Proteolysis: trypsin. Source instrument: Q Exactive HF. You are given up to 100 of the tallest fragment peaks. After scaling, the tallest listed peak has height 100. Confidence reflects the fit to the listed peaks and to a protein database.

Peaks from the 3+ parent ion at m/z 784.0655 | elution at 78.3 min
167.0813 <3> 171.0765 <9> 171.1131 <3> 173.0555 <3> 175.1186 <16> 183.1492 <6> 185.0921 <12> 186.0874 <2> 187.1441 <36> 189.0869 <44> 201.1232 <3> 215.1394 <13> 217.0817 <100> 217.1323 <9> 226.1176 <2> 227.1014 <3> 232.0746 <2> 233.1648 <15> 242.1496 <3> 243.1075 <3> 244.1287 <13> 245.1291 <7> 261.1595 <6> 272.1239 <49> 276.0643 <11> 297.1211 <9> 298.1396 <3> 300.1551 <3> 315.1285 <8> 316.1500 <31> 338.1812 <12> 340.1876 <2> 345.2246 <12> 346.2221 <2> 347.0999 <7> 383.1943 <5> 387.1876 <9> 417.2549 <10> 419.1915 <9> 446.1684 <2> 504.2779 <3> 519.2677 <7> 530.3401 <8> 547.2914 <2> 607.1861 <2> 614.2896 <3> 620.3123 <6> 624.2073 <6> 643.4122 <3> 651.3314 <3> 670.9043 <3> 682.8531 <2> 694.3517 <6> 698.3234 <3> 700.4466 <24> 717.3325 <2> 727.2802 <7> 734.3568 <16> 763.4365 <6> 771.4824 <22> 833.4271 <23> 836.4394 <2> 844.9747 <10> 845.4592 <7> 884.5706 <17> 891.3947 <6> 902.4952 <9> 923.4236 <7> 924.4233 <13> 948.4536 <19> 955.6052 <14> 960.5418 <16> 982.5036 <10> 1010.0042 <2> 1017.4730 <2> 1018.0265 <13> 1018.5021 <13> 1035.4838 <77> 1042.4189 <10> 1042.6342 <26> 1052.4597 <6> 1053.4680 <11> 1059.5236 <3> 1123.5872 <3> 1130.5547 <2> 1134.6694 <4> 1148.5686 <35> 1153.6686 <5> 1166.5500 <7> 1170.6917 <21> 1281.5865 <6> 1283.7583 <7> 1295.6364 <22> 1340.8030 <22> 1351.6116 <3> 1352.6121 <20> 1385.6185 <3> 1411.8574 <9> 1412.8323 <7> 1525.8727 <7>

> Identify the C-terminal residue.
Residue: lysine (K).

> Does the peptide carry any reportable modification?
Yep: carbamidomethylation on C5.

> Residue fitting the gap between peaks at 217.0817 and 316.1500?
The residue mass of valine (V) is 99.0684, which matches the gap of 99.0683.

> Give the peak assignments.
y3 at 417.25, y4 at 530.34, y6 at 700.45, y7 at 771.48, y8 at 884.57, y9 at 955.61, y10 at 1042.63, y11 at 1170.69, y13 at 1340.80, y13++ at 670.90, y15 at 1525.87, y15++ at 763.44, y16++ at 844.97, y17++ at 902.50, y18++ at 982.50, y19++ at 1018.03, b2 at 217.08, b3 at 316.15, b4 at 387.19, y11-NH3 at 1153.67, b3-H2O at 298.14, a2 at 189.09, AGL internal at 242.15, NAG internal at 243.11, EVA internal at 300.16, AC[+57.0215]D internal at 347.10, VAC[+57.0215]D internal at 446.17

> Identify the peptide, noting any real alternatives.
1. SEVAC[+57.0215]DYNAGLQSALAGLINRK	secure
Probably co-isolated: DGVFLSDVNTGWTR/2 at m/z 783.88, with b2 at 173.06, y1 at 175.12, b3 at 272.12, b4 at 419.19, y4 at 519.27, y5 at 620.31, y6 at 734.36, y7 at 833.43, y8 at 948.45, y9 at 1035.48, y10 at 1148.57, y11 at 1295.64